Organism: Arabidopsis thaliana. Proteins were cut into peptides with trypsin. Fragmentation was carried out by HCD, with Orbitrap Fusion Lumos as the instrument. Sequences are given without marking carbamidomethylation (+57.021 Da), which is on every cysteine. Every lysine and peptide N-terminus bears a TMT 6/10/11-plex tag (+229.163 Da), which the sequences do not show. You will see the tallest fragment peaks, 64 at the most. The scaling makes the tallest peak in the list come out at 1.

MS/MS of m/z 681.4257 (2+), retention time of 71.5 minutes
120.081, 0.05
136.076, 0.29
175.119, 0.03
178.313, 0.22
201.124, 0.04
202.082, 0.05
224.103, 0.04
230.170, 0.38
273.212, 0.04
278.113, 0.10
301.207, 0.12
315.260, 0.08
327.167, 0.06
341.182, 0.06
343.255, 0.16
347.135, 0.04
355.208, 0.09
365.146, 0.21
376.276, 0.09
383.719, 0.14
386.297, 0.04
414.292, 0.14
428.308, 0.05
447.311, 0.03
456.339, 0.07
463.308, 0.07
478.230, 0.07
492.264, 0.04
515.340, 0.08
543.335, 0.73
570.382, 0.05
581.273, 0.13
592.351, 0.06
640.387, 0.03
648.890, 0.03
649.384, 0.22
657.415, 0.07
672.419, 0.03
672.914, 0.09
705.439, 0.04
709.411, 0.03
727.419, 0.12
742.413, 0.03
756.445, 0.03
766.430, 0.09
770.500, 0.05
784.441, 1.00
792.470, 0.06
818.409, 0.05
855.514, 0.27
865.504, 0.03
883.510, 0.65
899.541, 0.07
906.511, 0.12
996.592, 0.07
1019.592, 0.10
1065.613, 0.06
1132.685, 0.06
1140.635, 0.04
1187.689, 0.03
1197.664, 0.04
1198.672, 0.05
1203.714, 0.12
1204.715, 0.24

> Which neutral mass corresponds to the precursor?
By the relation M = (m/z − 1.00728) × 2, M is 1360.837 Da.

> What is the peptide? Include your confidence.
LLNSIESK (99%)

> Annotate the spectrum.
230.170 -> intact tag, 343.255 -> b_1, 906.511 -> y_6, 1019.592 -> y_7, 672.914 -> precursor-NH3++, 376.276 -> y_1, 315.260 -> a_1, 463.308 -> y_2, 657.415 -> b_4, 456.339 -> b_2, 899.541 -> b_6, 592.351 -> y_3, 792.470 -> y_5, 570.382 -> b_3, 770.500 -> b_5, 705.439 -> y_4, 672.419 -> precursor-H2O++, 640.387 -> b_4-NH3